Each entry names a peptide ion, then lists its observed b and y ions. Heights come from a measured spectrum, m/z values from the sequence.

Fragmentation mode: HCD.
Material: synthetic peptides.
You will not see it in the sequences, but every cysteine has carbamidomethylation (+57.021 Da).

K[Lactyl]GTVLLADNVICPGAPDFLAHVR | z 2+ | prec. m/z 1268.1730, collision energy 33
[175.119,22](y1) [258.145,34](b2) [274.187,8](y2) [359.193,35](b3)
[411.246,16](y3) [458.261,12](b4) [482.283,9](y4) [571.345,17](b5)
[595.367,3](y5) [684.429,6](b6) [742.436,56](y6) [755.466,4](b7)
[870.493,4](b8) [954.516,38](y8) [984.536,6](b9) [1025.553,6](y9)
[1082.574,9](y10) [1083.604,12](b10) [1179.627,100](y11) [1510.793,44](b14)

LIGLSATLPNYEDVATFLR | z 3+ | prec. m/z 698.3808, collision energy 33
[175.119,22](y1) [227.175,22](b2) [284.197,25](b3) [288.203,6](y2)
[397.281,7](b4) [435.271,16](y3) [484.313,4](b5) [536.319,44](y4)
[555.350,5](b6) [557.282,1](y9^2+) [607.356,100](y5) [656.398,18](b7)
[662.830,13](y11^2+) [706.425,52](y6) [719.372,3](y12^2+) [769.482,14](b8)
[821.452,86](y7) [950.494,52](y8) [980.578,8](b10) [1113.557,28](y9)
[1143.641,1](b11) [1227.600,18](y10) [1324.653,49](y11) [1387.710,2](b13)
[1437.737,2](y12) [1538.785,2](y13)

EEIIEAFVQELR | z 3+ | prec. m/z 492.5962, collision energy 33
[175.119,20](y1) [259.092,16](b2) [273.156,2](y4^2+) [288.203,35](y2)
[372.177,16](b3) [417.246,30](y3) [485.261,4](b4) [545.304,100](y4)
[614.303,6](b5) [644.373,48](y5) [685.340,8](b6) [791.441,14](y6)
[862.478,10](y7) [991.521,8](y8)

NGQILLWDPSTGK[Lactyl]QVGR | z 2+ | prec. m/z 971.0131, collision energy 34
[172.072,42](b2) [175.119,14](y1) [232.140,5](y2) [300.130,36](b3)
[331.209,2](y3) [413.214,15](b4) [459.267,3](y4) [526.298,5](b5)
[639.382,3](b6) [716.405,4](y6) [904.485,2](y8) [1001.537,100](y9)
[1116.564,16](y10) [1302.644,23](y11) [1415.728,11](y12) [1528.812,7](y13)
[1641.896,2](y14)

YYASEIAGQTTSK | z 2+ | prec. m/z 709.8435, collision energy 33
[147.113,6](y1) [234.145,11](y2) [311.164,1](y6^2+) [327.134,76](b2)
[335.193,13](y3) [398.171,21](b3) [436.240,28](y4) [485.203,4](b4)
[564.299,7](y5) [614.246,4](b5) [621.320,58](y6) [692.357,78](y7)
[805.441,53](y8) [934.484,27](y9) [1021.516,64](y10) [1092.553,100](y11)
[1255.616,10](y12)

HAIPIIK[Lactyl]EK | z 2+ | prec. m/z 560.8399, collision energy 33
[147.113,14](y1) [209.103,100](b2) [276.155,7](y2) [322.187,44](b3)
[400.250,3](y6^2+) [419.240,2](b4) [476.271,25](y3) [487.787,2](b8^2+)
[532.324,6](b5) [589.356,19](y4) [645.408,7](b6) [702.440,2](y5)
[799.492,95](y6) [845.524,3](b7) [912.576,35](y7) [974.567,4](b8)
[983.614,21](y8)

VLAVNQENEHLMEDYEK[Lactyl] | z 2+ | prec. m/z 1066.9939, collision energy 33
[110.071,9](H immonium) [213.160,100](b2) [284.197,98](b3) [383.265,16](b4)
[626.267,23](y4) [755.309,27](y5) [886.350,28](y6) [925.399,12](y14^2+)
[999.434,24](y7) [1134.554,11](b10) [1136.493,21](y8) [1379.578,23](y10)
[1508.621,16](y11) [1750.722,26](y13)

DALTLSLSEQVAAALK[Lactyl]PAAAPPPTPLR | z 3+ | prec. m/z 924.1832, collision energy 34
[175.119,4](y1) [187.071,6](b2) [288.203,1](y2) [292.182,1](y5^2+)
[300.155,7](b3) [340.708,6](y6^2+) [385.256,4](y3) [389.235,9](y7^2+)
[401.203,9](b4) [514.287,2](b5) [544.317,3](y11^2+) [583.356,6](y5)
[601.319,4](b6) [644.375,2](y12^2+) [680.409,9](y6) [714.403,2](b7)
[777.462,72](y7) [801.435,2](b8) [848.499,14](y8) [919.536,11](y9)
[930.478,1](b9) [990.573,5](y10) [1058.536,3](b10) [1087.626,100](y11)
[1157.605,6](b11) [1228.642,2](b12) [1287.742,8](y12) [1299.679,2](b13)
[1370.716,2](b14) [1400.826,5](y13) [1471.863,3](y14) [1542.900,2](y15)
[1613.937,2](y16)

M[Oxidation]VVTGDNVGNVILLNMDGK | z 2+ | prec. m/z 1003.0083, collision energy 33
[147.113,15](y1) [204.134,41](y2) [247.111,83](b2) [319.161,43](y3)
[346.180,100](b3) [447.227,10](b4) [450.202,30](y4) [504.249,4](b5)
[564.245,73](y5) [677.329,62](y6) [790.413,82](y7) [832.387,9](b8)
[903.497,61](y8) [1003.451,20](b10) [1102.520,8](b11) [1116.608,27](y10)
[1173.630,78](y11) [1272.698,14](y12) [1386.741,12](y13) [1558.789,18](y15)
[1659.837,35](y16) [1758.906,8](y17)

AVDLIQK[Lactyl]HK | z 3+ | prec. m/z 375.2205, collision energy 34
[147.113,33](y1) [171.113,26](b2) [284.172,100](y2) [286.140,9](b3)
[306.677,4](y4^2+) [363.219,20](y5^2+) [419.761,7](y6^2+) [477.274,7](y7^2+)
[484.288,70](y3) [612.346,68](y4) [725.430,74](y5) [838.515,7](y6)
[953.541,8](y7)